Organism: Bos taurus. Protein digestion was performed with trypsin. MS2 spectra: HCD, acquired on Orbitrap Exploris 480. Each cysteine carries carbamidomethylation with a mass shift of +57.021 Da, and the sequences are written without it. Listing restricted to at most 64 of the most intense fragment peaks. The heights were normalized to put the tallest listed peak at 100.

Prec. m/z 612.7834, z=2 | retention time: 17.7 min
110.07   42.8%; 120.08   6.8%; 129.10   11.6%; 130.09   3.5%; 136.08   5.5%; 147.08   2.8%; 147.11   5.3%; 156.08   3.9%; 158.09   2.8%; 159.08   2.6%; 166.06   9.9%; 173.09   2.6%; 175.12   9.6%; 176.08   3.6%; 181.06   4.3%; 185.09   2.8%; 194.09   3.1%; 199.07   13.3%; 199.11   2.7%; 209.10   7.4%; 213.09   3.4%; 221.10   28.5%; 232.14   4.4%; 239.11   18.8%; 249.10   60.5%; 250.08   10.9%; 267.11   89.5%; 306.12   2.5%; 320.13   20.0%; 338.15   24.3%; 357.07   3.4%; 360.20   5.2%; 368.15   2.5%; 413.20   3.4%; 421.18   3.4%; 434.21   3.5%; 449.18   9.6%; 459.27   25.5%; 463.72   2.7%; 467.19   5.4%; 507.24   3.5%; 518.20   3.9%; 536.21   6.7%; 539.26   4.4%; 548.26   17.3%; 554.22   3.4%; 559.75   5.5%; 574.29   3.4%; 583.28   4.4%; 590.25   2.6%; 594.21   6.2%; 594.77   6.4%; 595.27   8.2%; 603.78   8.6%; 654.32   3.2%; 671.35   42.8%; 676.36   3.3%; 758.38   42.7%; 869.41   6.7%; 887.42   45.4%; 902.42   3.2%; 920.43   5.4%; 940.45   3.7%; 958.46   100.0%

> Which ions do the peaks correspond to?
* 110.07 = immonium H
* 158.09 = y1-NH3
* 175.12 = y1
* 185.09 = SP internal
* 209.10 = HA internal
* 213.09 = PD internal
* 232.14 = y2
* 239.11 = a2
* 249.10 = b2-H2O
* 267.11 = b2
* 320.13 = b3-H2O
* 338.15 = b3
* 360.20 = y3
* 449.18 = b4-H2O
* 459.27 = y4
* 467.19 = b4
* 536.21 = b5-H2O
* 539.26 = y10-H2O++
* 548.26 = y10++
* 554.22 = b5
* 574.29 = y5
* 603.78 = precursor-H2O++
* 654.32 = y6-NH3
* 671.35 = y6
* 758.38 = y7
* 869.41 = y8-H2O
* 887.42 = y8
* 940.45 = y9-H2O
* 958.46 = y9

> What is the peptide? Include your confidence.
EHAESPDVQGR
Estimated confidence: secure, 99%

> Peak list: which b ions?
b2, b3, b4 and b5.

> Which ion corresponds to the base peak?
The ion at m/z 958.46 is y9, corresponding to the last 9 residues (AESPDVQGR), charge 1+.